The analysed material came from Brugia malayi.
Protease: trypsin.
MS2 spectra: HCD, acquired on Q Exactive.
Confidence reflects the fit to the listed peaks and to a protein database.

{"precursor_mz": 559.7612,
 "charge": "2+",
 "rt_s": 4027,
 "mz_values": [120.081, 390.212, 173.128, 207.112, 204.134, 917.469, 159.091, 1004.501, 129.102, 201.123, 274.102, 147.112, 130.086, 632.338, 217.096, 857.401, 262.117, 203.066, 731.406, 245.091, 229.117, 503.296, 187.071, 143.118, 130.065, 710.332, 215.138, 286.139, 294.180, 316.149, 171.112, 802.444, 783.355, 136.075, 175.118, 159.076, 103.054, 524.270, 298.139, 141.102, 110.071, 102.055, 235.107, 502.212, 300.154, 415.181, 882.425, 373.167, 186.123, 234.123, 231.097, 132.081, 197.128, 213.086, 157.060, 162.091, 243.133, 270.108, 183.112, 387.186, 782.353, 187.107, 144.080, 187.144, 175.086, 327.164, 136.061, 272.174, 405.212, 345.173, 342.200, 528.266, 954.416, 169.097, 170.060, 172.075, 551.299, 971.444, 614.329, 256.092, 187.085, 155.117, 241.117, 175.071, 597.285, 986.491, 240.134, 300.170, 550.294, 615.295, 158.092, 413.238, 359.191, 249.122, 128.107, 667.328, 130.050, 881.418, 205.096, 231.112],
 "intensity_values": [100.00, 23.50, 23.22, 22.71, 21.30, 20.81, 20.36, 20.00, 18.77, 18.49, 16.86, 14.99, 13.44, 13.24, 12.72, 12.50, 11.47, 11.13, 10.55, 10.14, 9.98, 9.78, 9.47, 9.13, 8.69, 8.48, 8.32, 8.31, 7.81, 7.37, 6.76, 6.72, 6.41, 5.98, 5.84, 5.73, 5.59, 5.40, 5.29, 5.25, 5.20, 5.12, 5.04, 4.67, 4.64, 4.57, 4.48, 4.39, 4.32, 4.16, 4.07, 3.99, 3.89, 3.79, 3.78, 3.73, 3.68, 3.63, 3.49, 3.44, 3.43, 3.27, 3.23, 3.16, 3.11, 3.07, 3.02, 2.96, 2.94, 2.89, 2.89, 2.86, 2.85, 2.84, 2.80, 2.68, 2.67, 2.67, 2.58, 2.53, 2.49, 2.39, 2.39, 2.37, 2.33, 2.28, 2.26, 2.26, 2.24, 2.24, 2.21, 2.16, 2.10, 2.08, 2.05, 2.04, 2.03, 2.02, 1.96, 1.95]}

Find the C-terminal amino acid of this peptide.
Lysine, symbol K.

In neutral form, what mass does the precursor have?
1117.508 Da, obtained as 2 × (m/z − 1.00728).

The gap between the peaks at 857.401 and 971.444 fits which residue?
Measured gap 114.043 versus residue mass 114.043: a match to asparagine (N).

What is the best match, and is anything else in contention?
- FNFGETEFK (almost certain)

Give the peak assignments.
immonium E 102.055; immonium F 120.081; y1-H2O 129.102; y1-NH3 130.086; y1 147.112; a2 234.123; b2-NH3 245.091; b2 262.117; y2 294.180; y5^2 327.164; y3-H2O 405.212; y4 524.270; y6 710.332; y7 857.401; y8 971.444

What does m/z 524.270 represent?
The peak at m/z 524.270 belongs to y4, i.e. the last 4 residues (TEFK), charge 1+.

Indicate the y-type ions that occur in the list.
y1, y2, y4, y5, y6, y7 and y8.